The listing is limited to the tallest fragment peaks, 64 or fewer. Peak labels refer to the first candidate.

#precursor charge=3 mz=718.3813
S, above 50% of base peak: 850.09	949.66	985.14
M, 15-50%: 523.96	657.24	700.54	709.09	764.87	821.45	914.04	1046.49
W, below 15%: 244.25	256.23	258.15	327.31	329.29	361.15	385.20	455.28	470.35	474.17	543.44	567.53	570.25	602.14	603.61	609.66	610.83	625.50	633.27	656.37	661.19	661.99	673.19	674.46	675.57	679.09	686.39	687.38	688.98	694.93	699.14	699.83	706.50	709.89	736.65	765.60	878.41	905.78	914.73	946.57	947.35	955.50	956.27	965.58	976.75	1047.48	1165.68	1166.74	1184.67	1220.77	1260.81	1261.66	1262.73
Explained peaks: 244.25 y2 +PK; 679.09 y12²⁺; 736.65 y13²⁺ +D; 764.87 y14²⁺ +G; 821.45 y15²⁺ +L; 850.09 y16²⁺ +G; 914.04 y17²⁺ +Q; 609.66 y17³⁺; 949.66 y18²⁺ +A; 985.14 y19²⁺ +A; 694.93 y20³⁺ +L; 256.23 b3 +ALA; 327.31 b4 +A; 625.50 b7 +QGL; 955.50 b19²⁺; 905.78 y17-NH3²⁺; 657.24 y6 or y19³⁺
Top hit: ALAAQGLGDEATLRELANDPK
Posterior probability: 0.99
Modified residues: none | Molecular formula: C91H153N27O33 | Precursor error: +4.5 ppm | Explained intensity: 56% | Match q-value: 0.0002 | Residues whose order the peaks leave open: E10-D19, P20-K21

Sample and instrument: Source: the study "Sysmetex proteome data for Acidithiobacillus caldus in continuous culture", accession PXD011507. The specimen is from Acidithiobacillus caldus. Digest: trypsin. Measured on LTQ Orbitrap Elite (CID). The fragment scans are low resolution (about ±0.5 m/z).